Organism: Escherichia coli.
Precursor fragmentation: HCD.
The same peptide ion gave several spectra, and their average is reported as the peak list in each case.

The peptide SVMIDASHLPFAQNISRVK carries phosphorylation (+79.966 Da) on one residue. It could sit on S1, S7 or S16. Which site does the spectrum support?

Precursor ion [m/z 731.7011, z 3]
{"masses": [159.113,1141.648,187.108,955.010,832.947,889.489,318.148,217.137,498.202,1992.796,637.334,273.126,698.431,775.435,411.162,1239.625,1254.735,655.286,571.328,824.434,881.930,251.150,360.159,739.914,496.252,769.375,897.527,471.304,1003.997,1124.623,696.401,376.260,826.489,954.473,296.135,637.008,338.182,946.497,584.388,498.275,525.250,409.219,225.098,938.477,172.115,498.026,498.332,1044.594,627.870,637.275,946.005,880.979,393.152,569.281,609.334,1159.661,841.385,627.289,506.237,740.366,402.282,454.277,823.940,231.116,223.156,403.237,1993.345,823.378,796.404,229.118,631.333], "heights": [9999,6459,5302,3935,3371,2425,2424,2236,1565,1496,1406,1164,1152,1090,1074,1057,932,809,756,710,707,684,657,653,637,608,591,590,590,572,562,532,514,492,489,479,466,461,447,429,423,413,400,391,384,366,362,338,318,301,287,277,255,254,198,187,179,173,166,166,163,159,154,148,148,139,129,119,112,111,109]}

It sits on S16: SVMIDASHLPFAQNIS(+79.97)RVK. y4 at 569.281, b9 at 954.473 and y10 at 1239.625 will fit S16 but will not fit S7. The ion evidence from b2 at 187.108, b3 at 318.148 and y10 at 1239.625 matches a modified S16 and not a modification on S1.

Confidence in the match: almost certain, 99%
Fragment assignments: {"159.113": "a2", "1141.648": "y10-H3PO4", "187.108": "b2", "955.010": "y17-H3PO4(2+)", "832.947": "y15-H3PO4(2+)", "889.489": "y16-H3PO4(2+)", "318.148": "b3", "698.431": "y6-H3PO4", "775.435": "y14-H3PO4(2+)", "411.162": "internal DASH", "1239.625": "y10", "1254.735": "y11-H3PO4", "571.328": "y10-H3PO4(2+)", "881.930": "y15(2+)", "251.150": "internal HL", "360.159": "internal MID", "739.914": "y13-H3PO4(2+)", "897.527": "y8-H3PO4", "471.304": "y4-H3PO4", "1003.997": "y17(2+)", "696.401": "y12-H3PO4(2+)", "826.489": "y7-H3PO4", "954.473": "b9", "296.135": "internal ASH", "338.182": "internal SHL", "584.388": "y5-H3PO4", "409.219": "internal ASHL", "225.098": "internal SH", "938.477": "y16(2+)", "1044.594": "y9-H3PO4", "627.870": "y11-H3PO4(2+)", "569.281": "y4", "841.385": "b8", "402.282": "y3", "231.116": "internal VM", "223.156": "internal HL-CO", "823.378": "b8-H2O", "796.404": "y6", "229.118": "internal ID"}